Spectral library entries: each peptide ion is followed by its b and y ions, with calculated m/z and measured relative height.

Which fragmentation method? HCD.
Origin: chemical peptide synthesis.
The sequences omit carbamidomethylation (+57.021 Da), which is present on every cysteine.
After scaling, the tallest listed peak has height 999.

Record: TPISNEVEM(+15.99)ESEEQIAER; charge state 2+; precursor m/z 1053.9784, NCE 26
- 175.119 : 285 [y1]
- 199.108 : 285 [b2]
- 304.162 : 214 [y2]
- 312.192 : 428 [b3]
- 375.199 : 785 [y3]
- 399.224 : 214 [b4]
- 488.283 : 285 [y4]
- 513.267 : 143 [b5]
- 616.341 : 285 [y5]
- 642.309 : 571 [b6]
- 741.378 : 428 [b7]
- 745.384 : 214 [y6]
- 870.420 : 214 [b8]
- 874.427 : 214 [y7]
- 898.386 : 143 [y15²⁺]
- 954.928 : 143 [y16²⁺]
- 961.458 : 571 [y8]
- 1003.455 : 357 [y17²⁺]
- 1017.456 : 143 [b9]
- 1090.501 : 428 [y9]
- 1146.498 : 214 [b10]
- 1237.536 : 428 [y10]
- 1366.579 : 999 [y11]
- 1465.647 : 500 [y12]
- 1491.616 : 71 [b13]
- 1594.690 : 214 [y13]
- 1619.674 : 71 [b14]
- 1708.733 : 214 [y14]
- 1732.758 : 214 [b15]
- 1795.765 : 428 [y15]
- 1908.849 : 71 [y16]

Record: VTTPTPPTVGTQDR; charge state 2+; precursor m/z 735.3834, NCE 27
- 175.119 : 10 [y1]
- 201.123 : 30 [b2]
- 437.225 : 20 [y8²⁺]
- 485.751 : 999 [y9²⁺]
- 500.271 : 30 [b5]
- 536.275 : 50 [y10²⁺]
- 576.274 : 70 [y5]
- 584.801 : 360 [y11²⁺]
- 635.325 : 330 [y12²⁺]
- 675.342 : 20 [y6]
- 873.442 : 90 [y8]
- 970.495 : 410 [y9]
- 1071.543 : 50 [y10]
- 1168.596 : 240 [y11]
- 1269.643 : 20 [y12]

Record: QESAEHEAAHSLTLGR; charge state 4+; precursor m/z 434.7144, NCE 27
- 175.119 : 60 [y1]
- 223.640 : 10 [y4²⁺]
- 232.140 : 130 [y2]
- 258.108 : 30 [b2]
- 280.182 : 10 [y5²⁺]
- 345.224 : 250 [y3]
- 364.156 : 30 [b10³⁺]
- 392.227 : 180 [y7²⁺]
- 397.879 : 220 [y11³⁺]
- 427.746 : 50 [y8²⁺]
- 440.893 : 160 [y12³⁺]
- 446.272 : 999 [y4]
- 463.264 : 120 [y9²⁺]
- 464.572 : 390 [y13³⁺]
- 493.583 : 949 [y14³⁺]
- 527.786 : 230 [y10²⁺]
- 536.597 : 60 [y15³⁺]
- 545.731 : 30 [b10²⁺]
- 559.356 : 340 [y5]
- 596.315 : 270 [y11²⁺]
- 646.388 : 559 [y6]
- 660.836 : 110 [y12²⁺]
- 783.447 : 20 [y7]
- 854.484 : 20 [y8]
- 925.521 : 30 [y9]
- 1054.564 : 10 [y10]

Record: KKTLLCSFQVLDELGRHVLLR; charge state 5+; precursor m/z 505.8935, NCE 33
- 129.102 : 70 [b2²⁺]
- 175.119 : 110 [y1]
- 257.197 : 20 [b2]
- 288.203 : 30 [y2]
- 292.710 : 10 [b5²⁺]
- 321.879 : 20 [y8³⁺]
- 401.287 : 50 [y3]
- 403.235 : 40 [y10³⁺]
- 416.241 : 30 [b7²⁺]
- 425.772 : 140 [y7²⁺]
- 440.930 : 60 [y11³⁺]
- 471.329 : 20 [b4]
- 482.314 : 200 [y8²⁺]
- 489.776 : 120 [b8²⁺]
- 500.355 : 20 [y4]
- 546.835 : 320 [y9²⁺]
- 553.805 : 190 [b9²⁺]
- 584.413 : 30 [b5]
- 603.339 : 90 [b10²⁺]
- 604.349 : 999 [y10²⁺]
- 637.414 : 30 [y5]
- 660.891 : 390 [y11²⁺]
- 710.425 : 130 [y12²⁺]
- 717.395 : 10 [b12²⁺]
- 744.444 : 20 [b6]
- 774.454 : 40 [y13²⁺]
- 831.476 : 10 [b7]
- 847.989 : 10 [y14²⁺]
- 1106.603 : 10 [b9]

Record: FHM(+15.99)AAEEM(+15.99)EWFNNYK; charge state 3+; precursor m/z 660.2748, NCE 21
- 147.113 : 60 [y1]
- 285.135 : 60 [b2]
- 310.176 : 90 [y2]
- 343.169 : 20 [y5²⁺]
- 352.147 : 20 [b6²⁺]
- 416.668 : 110 [b7²⁺]
- 424.219 : 90 [y3]
- 432.170 : 40 [b3]
- 436.208 : 220 [y6²⁺]
- 490.186 : 470 [b8²⁺]
- 500.730 : 50 [y7²⁺]
- 503.207 : 50 [b4]
- 538.262 : 360 [y4]
- 554.707 : 470 [b9²⁺]
- 574.244 : 400 [b5]
- 638.769 : 130 [y9²⁺]
- 647.747 : 410 [b10²⁺]
- 685.330 : 999 [y5]
- 703.287 : 270 [b6]
- 721.281 : 110 [b11²⁺]
- 738.809 : 10 [y11²⁺]
- 778.303 : 40 [b12²⁺]
- 832.329 : 270 [b7]
- 835.324 : 60 [b13²⁺]
- 847.845 : 20 [y13²⁺]
- 871.410 : 559 [y6]
- 916.856 : 50 [b14²⁺]
- 979.365 : 100 [b8]
- 1000.452 : 320 [y7]
- 1108.407 : 220 [b9]
- 1147.488 : 40 [y8]
- 1294.487 : 20 [b10]

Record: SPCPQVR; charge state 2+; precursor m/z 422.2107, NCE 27
- 175.119 : 60 [y1]
- 185.092 : 120 [b2]
- 250.153 : 40 [y4²⁺]
- 274.187 : 30 [y2]
- 330.168 : 250 [y5²⁺]
- 345.123 : 130 [b3]
- 378.695 : 490 [y6²⁺]
- 402.246 : 40 [y3]
- 499.299 : 999 [y4]
- 659.329 : 470 [y5]
- 756.382 : 30 [y6]

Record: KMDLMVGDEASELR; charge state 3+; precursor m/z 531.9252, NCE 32
- 175.119 : 200 [y1]
- 252.642 : 60 [y4²⁺]
- 260.143 : 30 [b2]
- 288.161 : 20 [y5²⁺]
- 288.203 : 430 [y2]
- 359.685 : 20 [b6²⁺]
- 375.170 : 80 [b3]
- 417.246 : 200 [y3]
- 488.254 : 240 [b4]
- 504.278 : 999 [y4]
- 575.315 : 859 [y5]
- 619.294 : 719 [b5]
- 704.357 : 290 [y6]
- 718.363 : 200 [b6]
- 775.384 : 70 [b7]
- 819.384 : 140 [y7]
- 876.406 : 420 [y8]
- 890.411 : 210 [b8]
- 975.474 : 50 [y9]
- 1019.454 : 110 [b9]
- 1090.491 : 10 [b10]

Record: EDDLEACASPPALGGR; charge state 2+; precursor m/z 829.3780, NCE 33
- 175.119 : 50 [y1]
- 232.140 : 40 [y2]
- 245.077 : 20 [b2]
- 289.162 : 170 [y3]
- 360.104 : 290 [b3]
- 402.246 : 70 [y4]
- 473.188 : 100 [b4]
- 473.283 : 30 [y5]
- 570.336 : 100 [y6]
- 602.230 : 70 [b5]
- 667.389 : 999 [y7]
- 673.268 : 60 [b6]
- 754.421 : 529 [y8]
- 825.458 : 420 [y9]
- 833.298 : 20 [b7]
- 904.335 : 10 [b8]
- 985.488 : 539 [y10]
- 991.367 : 10 [b9]
- 1056.526 : 579 [y11]
- 1185.568 : 250 [y12]
- 1298.652 : 20 [y13]

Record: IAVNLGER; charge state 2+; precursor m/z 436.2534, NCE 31
- 175.119 : 110 [y1]
- 185.128 : 480 [b2]
- 284.197 : 30 [b3]
- 304.162 : 20 [y2]
- 361.183 : 230 [y3]
- 379.711 : 480 [y7²⁺]
- 398.240 : 30 [b4]
- 474.267 : 210 [y4]
- 588.310 : 639 [y5]
- 687.378 : 999 [y6]
- 758.416 : 879 [y7]

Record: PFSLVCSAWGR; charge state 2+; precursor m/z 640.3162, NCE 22
- 175.119 : 90 [y1]
- 232.140 : 170 [y2]
- 245.128 : 529 [b2]
- 332.160 : 310 [b3]
- 418.220 : 150 [y3]
- 445.245 : 370 [b4]
- 489.257 : 90 [y4]
- 518.256 : 30 [y9²⁺]
- 544.313 : 440 [b5]
- 576.289 : 300 [y5]
- 591.790 : 90 [y10²⁺]
- 704.344 : 130 [b6]
- 736.320 : 999 [y6]
- 791.376 : 30 [b7]
- 835.388 : 619 [y7]
- 862.413 : 90 [b8]
- 948.472 : 260 [y8]
- 1035.504 : 979 [y9]
- 1048.492 : 40 [b9]
- 1182.572 : 110 [y10]

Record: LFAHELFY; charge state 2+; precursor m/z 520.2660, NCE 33
- 182.081 : 999 [y1]
- 261.160 : 90 [b2]
- 299.653 : 30 [b5²⁺]
- 329.150 : 300 [y2]
- 332.197 : 10 [b3]
- 469.256 : 130 [b4]
- 598.298 : 849 [b5]
- 708.335 : 20 [y5]
- 711.382 : 689 [b6]
- 779.372 : 50 [y6]
- 858.451 : 220 [b7]
- 926.441 : 30 [y7]

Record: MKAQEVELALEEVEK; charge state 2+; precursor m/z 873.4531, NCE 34
- 147.113 : 523 [y1]
- 260.143 : 987 [b2]
- 276.155 : 595 [y2]
- 331.180 : 797 [b3]
- 375.224 : 630 [y3]
- 459.238 : 95 [b4]
- 500.760 : 95 [b9²⁺]
- 504.266 : 595 [y4]
- 588.281 : 226 [b5]
- 633.309 : 606 [y5]
- 687.349 : 309 [b6]
- 746.393 : 725 [y6]
- 807.933 : 416 [y14²⁺]
- 816.392 : 214 [b7]
- 817.430 : 999 [y7]
- 929.476 : 202 [b8]
- 930.514 : 761 [y8]
- 1000.513 : 392 [b9]
- 1059.557 : 880 [y9]
- 1113.597 : 119 [b10]
- 1158.625 : 868 [y10]
- 1287.668 : 583 [y11]
- 1371.682 : 95 [b12]
- 1415.726 : 274 [y12]
- 1486.764 : 583 [y13]

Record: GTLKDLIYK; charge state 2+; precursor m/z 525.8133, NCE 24
- 147.113 : 902 [y1]
- 159.076 : 166 [b2]
- 310.176 : 971 [y2]
- 390.237 : 97 [y6²⁺]
- 423.260 : 83 [y3]
- 446.779 : 999 [y7²⁺]
- 497.303 : 361 [y8²⁺]
- 515.282 : 416 [b5]
- 536.344 : 430 [y4]
- 628.366 : 333 [b6]
- 651.371 : 597 [y5]
- 741.451 : 999 [b7]
- 779.466 : 736 [y6]
- 892.550 : 389 [y7]
- 904.514 : 680 [b8]

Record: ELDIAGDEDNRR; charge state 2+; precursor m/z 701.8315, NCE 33
- 175.119 : 190 [y1]
- 243.134 : 50 [b2]
- 331.220 : 20 [y2]
- 358.161 : 230 [b3]
- 402.683 : 40 [y6²⁺]
- 431.194 : 60 [y7²⁺]
- 445.263 : 180 [y3]
- 466.713 : 100 [y8²⁺]
- 471.245 : 50 [b4]
- 523.255 : 999 [y9²⁺]
- 542.282 : 50 [b5]
- 560.290 : 40 [y4]
- 580.768 : 150 [y10²⁺]
- 637.310 : 200 [y11²⁺]
- 689.333 : 110 [y5]
- 714.330 : 30 [b7]
- 843.373 : 30 [b8]
- 861.381 : 40 [y7]
- 932.418 : 60 [y8]
- 958.400 : 20 [b9]
- 1160.529 : 10 [y10]
- 1228.544 : 50 [b11]